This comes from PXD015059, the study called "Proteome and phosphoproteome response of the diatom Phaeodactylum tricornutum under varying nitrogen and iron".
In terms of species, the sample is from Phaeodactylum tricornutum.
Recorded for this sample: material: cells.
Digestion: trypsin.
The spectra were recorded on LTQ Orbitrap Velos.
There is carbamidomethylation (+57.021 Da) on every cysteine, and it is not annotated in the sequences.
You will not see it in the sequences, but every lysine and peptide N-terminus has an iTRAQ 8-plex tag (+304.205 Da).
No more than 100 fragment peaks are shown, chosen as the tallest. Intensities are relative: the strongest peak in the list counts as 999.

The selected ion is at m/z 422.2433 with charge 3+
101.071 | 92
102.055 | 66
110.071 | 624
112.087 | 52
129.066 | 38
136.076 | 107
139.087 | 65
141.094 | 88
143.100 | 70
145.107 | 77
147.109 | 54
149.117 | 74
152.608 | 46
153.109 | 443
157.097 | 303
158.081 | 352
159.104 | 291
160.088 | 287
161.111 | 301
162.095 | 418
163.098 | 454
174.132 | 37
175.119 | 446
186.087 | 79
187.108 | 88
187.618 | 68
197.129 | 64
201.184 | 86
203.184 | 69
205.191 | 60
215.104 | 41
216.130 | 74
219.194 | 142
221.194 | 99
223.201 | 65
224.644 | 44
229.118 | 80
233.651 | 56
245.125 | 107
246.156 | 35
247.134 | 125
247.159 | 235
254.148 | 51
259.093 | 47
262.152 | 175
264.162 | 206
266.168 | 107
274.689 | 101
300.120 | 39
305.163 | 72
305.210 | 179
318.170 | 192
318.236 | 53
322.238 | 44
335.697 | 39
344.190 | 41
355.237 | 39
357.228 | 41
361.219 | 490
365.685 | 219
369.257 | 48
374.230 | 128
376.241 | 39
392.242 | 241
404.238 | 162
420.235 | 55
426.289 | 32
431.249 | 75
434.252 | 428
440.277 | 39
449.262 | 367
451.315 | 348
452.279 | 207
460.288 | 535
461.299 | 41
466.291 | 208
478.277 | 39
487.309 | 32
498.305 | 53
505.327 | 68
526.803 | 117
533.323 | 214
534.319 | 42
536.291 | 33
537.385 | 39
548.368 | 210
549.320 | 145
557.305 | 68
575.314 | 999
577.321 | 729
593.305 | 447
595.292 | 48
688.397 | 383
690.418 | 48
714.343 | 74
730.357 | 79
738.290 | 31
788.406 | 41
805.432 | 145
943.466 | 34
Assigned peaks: 575.314 = y5, 577.321 = b3, 460.288 = y4, 361.219 = y3, 175.119 = y1, 688.397 = y6, 449.262 = b2, 392.242 = b1, 305.210 = tag ion, 262.152 = y2, 805.432 = b5, 549.320 = a3, 245.125 = y2-NH3, 101.071 = immonium Q, 431.249 = b2-H2O, 557.305 = y5-H2O, 112.087 = immonium R-NH3, 690.418 = b4, 788.406 = b5-NH3, 344.190 = y3-NH3, 335.697 = y6-H2O++
Assignment: SGQLDVVSR [99%]
Modified residues: only the fixed ones
Elemental formula: C46[13C]7H93N16[15N]O18
Mass error: -0.7 ppm
Bond coverage: 8 of 8
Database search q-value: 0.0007
Organism: Phaeodactylum tricornutum
Measured neutral mass: 1263.708 Da